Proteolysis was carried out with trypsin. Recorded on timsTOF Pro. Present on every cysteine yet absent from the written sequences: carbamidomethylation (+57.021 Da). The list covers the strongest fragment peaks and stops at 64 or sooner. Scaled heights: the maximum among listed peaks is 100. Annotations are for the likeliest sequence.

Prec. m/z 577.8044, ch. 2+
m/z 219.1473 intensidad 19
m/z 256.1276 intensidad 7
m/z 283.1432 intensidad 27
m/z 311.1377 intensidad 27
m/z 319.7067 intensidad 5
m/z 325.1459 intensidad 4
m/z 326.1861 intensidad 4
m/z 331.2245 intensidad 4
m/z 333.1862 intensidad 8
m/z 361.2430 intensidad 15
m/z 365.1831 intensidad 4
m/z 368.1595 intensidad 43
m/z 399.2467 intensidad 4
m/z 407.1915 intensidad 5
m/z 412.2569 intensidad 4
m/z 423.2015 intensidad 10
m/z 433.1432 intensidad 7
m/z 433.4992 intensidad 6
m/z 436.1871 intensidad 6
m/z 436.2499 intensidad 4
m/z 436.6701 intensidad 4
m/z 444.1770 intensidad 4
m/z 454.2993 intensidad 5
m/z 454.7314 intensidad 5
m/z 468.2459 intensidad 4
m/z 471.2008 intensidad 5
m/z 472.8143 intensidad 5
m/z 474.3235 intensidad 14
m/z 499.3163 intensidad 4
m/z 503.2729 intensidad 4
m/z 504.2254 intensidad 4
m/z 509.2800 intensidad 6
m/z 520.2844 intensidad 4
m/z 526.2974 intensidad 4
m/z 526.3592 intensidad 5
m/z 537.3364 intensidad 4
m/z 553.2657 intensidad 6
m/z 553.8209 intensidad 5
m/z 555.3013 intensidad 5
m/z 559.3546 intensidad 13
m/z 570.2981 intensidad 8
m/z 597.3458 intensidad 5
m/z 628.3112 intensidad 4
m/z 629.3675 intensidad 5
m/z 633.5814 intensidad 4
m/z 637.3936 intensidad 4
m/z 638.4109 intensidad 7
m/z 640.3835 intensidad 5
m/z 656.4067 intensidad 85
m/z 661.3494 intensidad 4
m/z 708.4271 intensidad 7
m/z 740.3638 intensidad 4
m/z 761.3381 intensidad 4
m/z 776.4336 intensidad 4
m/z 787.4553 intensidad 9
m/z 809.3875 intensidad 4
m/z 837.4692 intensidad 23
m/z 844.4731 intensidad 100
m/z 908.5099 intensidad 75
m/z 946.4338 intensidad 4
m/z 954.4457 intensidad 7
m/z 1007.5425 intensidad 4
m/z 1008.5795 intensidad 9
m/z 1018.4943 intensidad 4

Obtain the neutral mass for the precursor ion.
1153.594 Da, calculated as (m/z − 1.00728) × 2.

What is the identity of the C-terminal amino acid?
Arginine, symbol R.

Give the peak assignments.
m/z 559.35: y(5)
m/z 656.41: y(6) +P
m/z 787.46: y(7) +M
m/z 844.47: y(8) +G
m/z 1007.54: y(9) +Y
m/z 311.14: b(2) +FY
m/z 368.16: b(3) +G
m/z 283.14: a(2)
m/z 256.13: internal-PGT

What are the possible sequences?
1) FYGMPGTILR, probability 99%
Probably mixed in: FVAEAYILTK (2+, m/z 577.82): y(3) 361.24, y(5) 637.39, y(6) 708.43, y(7) 837.47, y(8) 908.51